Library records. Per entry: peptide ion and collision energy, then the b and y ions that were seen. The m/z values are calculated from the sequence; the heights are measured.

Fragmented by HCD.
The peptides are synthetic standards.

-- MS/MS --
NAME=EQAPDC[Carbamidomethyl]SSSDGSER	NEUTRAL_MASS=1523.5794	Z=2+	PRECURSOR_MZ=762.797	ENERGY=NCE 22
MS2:
175.119 (rel. int. 20) = y1+
258.108 (rel. int. 120) = b2+
304.162 (rel. int. 20) = y2+
329.146 (rel. int. 190) = b3+
391.194 (rel. int. 20) = y3+
448.215 (rel. int. 60) = y4+
541.225 (rel. int. 10) = b5+
563.242 (rel. int. 40) = y5+
598.728 (rel. int. 999) = y11++
634.246 (rel. int. 440) = y12++
650.274 (rel. int. 60) = y6+
698.276 (rel. int. 10) = y13++
701.256 (rel. int. 10) = b6+
737.306 (rel. int. 90) = y7+
824.338 (rel. int. 110) = y8+
984.369 (rel. int. 50) = y9+
1099.396 (rel. int. 30) = y10+
1196.448 (rel. int. 390) = y11+
1267.486 (rel. int. 110) = y12+

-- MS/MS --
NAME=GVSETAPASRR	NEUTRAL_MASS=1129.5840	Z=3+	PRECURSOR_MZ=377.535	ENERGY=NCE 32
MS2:
157.097 (rel. int. 210) = b2+
175.119 (rel. int. 340) = y1+
244.129 (rel. int. 40) = b3+
293.675 (rel. int. 460) = y5++
329.193 (rel. int. 200) = y6++
379.717 (rel. int. 490) = y7++
418.252 (rel. int. 20) = y3+
444.238 (rel. int. 150) = y8++
478.743 (rel. int. 120) = b10++
487.754 (rel. int. 999) = y9++
489.289 (rel. int. 40) = y4+
586.342 (rel. int. 230) = y5+
657.379 (rel. int. 50) = y6+
758.427 (rel. int. 50) = y7+
800.378 (rel. int. 20) = b9+

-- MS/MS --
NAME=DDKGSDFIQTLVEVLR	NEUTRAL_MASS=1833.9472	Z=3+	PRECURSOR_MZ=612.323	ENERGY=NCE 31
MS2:
175.119 (rel. int. 200) = y1+
231.061 (rel. int. 10) = b2+
288.203 (rel. int. 70) = y2+
308.195 (rel. int. 30) = y5++
359.156 (rel. int. 20) = b3+
383.156 (rel. int. 20) = b7++
387.271 (rel. int. 190) = y3+
439.698 (rel. int. 50) = b8++
503.210 (rel. int. 50) = b5+
503.727 (rel. int. 30) = b9++
516.314 (rel. int. 539) = y4+
554.251 (rel. int. 60) = b10++
615.382 (rel. int. 999) = y5+
618.237 (rel. int. 160) = b6+
728.466 (rel. int. 340) = y6+
765.305 (rel. int. 579) = b7+
829.514 (rel. int. 559) = y7+
878.389 (rel. int. 250) = b8+
957.573 (rel. int. 230) = y8+
1006.448 (rel. int. 60) = b9+
1107.495 (rel. int. 40) = b10+
1220.579 (rel. int. 20) = b11+